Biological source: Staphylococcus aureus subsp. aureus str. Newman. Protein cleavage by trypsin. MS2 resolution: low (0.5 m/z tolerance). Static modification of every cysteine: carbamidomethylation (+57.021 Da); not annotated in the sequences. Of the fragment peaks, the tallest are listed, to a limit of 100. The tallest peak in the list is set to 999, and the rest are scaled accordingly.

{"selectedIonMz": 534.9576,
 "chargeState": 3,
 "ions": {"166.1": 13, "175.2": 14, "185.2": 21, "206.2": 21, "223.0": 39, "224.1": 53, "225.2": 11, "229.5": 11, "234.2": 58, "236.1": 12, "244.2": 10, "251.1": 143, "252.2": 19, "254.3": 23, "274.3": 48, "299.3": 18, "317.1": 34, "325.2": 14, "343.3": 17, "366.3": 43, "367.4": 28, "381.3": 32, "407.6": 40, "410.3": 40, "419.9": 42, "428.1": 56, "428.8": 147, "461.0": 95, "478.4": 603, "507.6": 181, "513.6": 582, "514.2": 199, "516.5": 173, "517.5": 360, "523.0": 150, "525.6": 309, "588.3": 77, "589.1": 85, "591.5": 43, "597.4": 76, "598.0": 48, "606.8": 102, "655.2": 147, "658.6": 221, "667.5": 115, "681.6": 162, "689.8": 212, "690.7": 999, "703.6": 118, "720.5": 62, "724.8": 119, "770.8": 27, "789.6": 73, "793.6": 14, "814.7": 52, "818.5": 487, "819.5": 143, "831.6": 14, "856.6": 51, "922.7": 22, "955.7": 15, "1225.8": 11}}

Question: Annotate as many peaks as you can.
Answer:
- 254.3: y2 +VK[Label:13C(6)15N(2)]
- 667.5: y6
- 814.7: y7 +M[Oxidation]
- 597.4: y10^2 +QDK[Label:13C(6)15N(2)]
- 655.2: y11^2 +D
- 690.7: y12^2 +A
- 461.0: y12^3
- 224.1: b2 +SK[Label:13C(6)15N(2)]
- 410.3: b4 +AD
- 789.6: b7 +QDK[Label:13C(6)15N(2)]
- 724.8: b13^2
- 681.6: y12-H2O^2
- 206.2: b2-H2O

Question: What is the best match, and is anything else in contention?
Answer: SK[Label:13C(6)15N(2)]ADQDK[Label:13C(6)15N(2)]M[Oxidation]TQALVK[Label:13C(6)15N(2)] [99%]